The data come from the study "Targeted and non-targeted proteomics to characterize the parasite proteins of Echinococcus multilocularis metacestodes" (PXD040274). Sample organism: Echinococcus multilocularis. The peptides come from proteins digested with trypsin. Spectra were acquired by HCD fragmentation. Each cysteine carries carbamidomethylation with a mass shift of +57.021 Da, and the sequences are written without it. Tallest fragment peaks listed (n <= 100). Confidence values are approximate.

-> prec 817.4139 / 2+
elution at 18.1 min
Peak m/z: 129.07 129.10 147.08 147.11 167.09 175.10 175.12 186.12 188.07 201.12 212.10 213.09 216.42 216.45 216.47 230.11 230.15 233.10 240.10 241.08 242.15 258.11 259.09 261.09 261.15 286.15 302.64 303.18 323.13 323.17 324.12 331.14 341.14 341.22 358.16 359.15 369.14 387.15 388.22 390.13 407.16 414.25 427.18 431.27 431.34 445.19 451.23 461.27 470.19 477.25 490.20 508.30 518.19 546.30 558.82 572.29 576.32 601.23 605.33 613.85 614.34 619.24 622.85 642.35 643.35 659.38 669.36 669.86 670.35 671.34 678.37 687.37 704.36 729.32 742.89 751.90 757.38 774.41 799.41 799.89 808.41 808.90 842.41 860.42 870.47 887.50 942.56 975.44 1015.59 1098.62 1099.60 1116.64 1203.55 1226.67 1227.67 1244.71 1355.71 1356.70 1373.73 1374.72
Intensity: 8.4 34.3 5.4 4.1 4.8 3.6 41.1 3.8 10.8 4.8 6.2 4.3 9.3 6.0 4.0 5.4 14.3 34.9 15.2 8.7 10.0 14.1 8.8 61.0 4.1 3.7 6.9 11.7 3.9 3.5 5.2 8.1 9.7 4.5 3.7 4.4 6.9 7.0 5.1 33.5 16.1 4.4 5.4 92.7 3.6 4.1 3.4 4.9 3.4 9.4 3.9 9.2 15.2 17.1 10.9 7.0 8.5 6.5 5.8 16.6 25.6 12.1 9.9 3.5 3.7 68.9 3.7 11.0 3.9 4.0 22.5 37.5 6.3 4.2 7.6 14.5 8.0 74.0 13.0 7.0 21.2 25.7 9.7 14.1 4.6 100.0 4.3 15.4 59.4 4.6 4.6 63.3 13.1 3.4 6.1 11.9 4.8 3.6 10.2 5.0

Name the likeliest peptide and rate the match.
1. MEEQTKLDLDKQR (confidence 99%)

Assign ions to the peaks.
mz,ion
887.50,y7
431.27,y3
774.41,y6
659.38,y5
1116.64,y9
261.09,b2
1015.59,y8
175.12,y1
687.37,y11++
233.10,a2
390.13,b3
808.90,p-NH3++
614.34,y10-NH3++
678.37,y11-H2O++
808.41,p-H2O++
546.30,y4
613.85,y10-H2O++
975.44,b8
518.19,b4
240.10,int. EQ-H2O
751.90,y12++
230.15,int. TK
258.11,int. EQ
860.42,b7
1203.55,b10
619.24,b5
1244.71,y10
303.18,y2
558.82,y9++
1373.73,y11
622.85,y10++
842.41,b7-H2O
341.14,int. EQT-H2O
508.30,y8++
259.09,int. EE
241.08,int. EE-H2O
757.38,y6-NH3
742.89,y12-H2O++
387.15,int. EEQ
369.14,int. EEQ-H2O
601.23,b5-H2O
212.10,int. QT-H2O
1227.67,y10-NH3
230.11,int. QT
1098.62,y9-H2O
870.47,y7-NH3
1099.60,y9-NH3
359.15,int. EQT
414.25,y3-NH3
729.32,b6-H2O
286.15,y2-NH3
1356.70,y11-NH3
642.35,y5-NH3

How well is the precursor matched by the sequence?
The computed m/z is 817.4143; the error is therefore -0.5 ppm.

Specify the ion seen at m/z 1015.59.
Peak m/z 1015.59 -> y8: the last 8 residues (KLDLDKQR), charge 1+.